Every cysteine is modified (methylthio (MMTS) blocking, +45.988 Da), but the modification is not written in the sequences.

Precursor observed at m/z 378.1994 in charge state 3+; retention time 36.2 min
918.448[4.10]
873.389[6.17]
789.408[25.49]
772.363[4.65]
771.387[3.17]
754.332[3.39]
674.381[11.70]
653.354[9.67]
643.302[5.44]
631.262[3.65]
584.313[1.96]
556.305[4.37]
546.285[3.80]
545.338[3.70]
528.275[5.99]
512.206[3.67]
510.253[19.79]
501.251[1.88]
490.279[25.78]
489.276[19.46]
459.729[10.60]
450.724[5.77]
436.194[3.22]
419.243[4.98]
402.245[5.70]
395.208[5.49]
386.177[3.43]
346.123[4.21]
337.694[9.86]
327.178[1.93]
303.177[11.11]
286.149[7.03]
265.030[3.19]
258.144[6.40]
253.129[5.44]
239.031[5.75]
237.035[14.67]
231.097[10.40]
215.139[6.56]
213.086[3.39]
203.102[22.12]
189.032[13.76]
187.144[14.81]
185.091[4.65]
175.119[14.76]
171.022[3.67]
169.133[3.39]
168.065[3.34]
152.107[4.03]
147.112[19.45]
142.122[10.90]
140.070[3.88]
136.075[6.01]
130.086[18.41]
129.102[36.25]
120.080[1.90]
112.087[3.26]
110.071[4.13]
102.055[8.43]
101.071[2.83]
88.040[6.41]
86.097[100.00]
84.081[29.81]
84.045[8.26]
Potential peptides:
- LTEDERIEK, 0.99
Modifications: none; Mass error: -0.7 ppm; Explained intensity: 64%; From protein: Cell division control protein 53 (CDC53, Q12018); Measured neutral mass: 1131.576 Da
Interpreted peaks: E-18 immonium (84.045), K-17 immonium (84.081), L/I immonium (86.097), D immonium (88.040), E immonium (102.055), R-17 immonium (112.087), y1-18 (129.102), y1-17 (130.086), y1 (147.112), a2 (187.144), TE-28 internal (203.102), TE-18 internal (213.086), b2 (215.139), TE internal (231.097), y2-18 (258.144), ER internal (286.149), y5(2+) (337.694), TED internal (346.123), y6(2+) (395.208), y7-18(2+) (450.724), y7(2+) (459.729), y8-18(2+) (501.251), y8(2+) (510.253), ERIE internal (528.275), y4 (545.338), y5 (674.381), y6 (789.408), y7 (918.448)

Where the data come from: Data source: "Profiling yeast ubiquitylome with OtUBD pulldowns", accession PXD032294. The analysed material came from Saccharomyces cerevisiae. Sample details: material: whole cell lysate, affinity pulldown eluate; medium: YPD; time: mid-exponential phase. The enzyme used for digestion was trypsin. The instrument was Q Exactive.